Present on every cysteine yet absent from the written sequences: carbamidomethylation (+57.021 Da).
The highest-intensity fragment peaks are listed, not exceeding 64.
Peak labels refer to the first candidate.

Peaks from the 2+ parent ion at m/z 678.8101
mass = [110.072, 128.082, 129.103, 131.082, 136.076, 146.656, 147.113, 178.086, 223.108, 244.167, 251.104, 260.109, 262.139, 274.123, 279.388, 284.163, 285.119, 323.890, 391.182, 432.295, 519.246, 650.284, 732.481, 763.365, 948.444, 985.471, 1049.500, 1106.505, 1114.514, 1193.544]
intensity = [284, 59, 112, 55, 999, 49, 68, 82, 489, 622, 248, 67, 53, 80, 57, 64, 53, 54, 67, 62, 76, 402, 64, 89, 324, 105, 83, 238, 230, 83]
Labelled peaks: 129.103: y1-H2O, 136.076: imm. Y, 147.113: y1, 223.108: a2, 251.104: b2, 260.109: MQ internal, 262.139: y2, 391.182: y3, 519.246: y4, 650.284: y5, 763.365: y6, 948.444: y9, 1049.500: y10, 1106.505: y11, 1193.544: y12
Possible peptides: {"YSGTGGAIMQEDK": "99%"}
Calculated monoisotopic mass: 1355.6027 Da | Bonds covered: 10 of 12 | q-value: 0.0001 | Source protein: Bifunctional protein GlmU (glmU, A0AAE7PNB7) | Location: 78-90 | Organism: Helicobacter pylori

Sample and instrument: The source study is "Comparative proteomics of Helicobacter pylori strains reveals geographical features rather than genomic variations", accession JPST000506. Proteolysis was carried out with trypsin.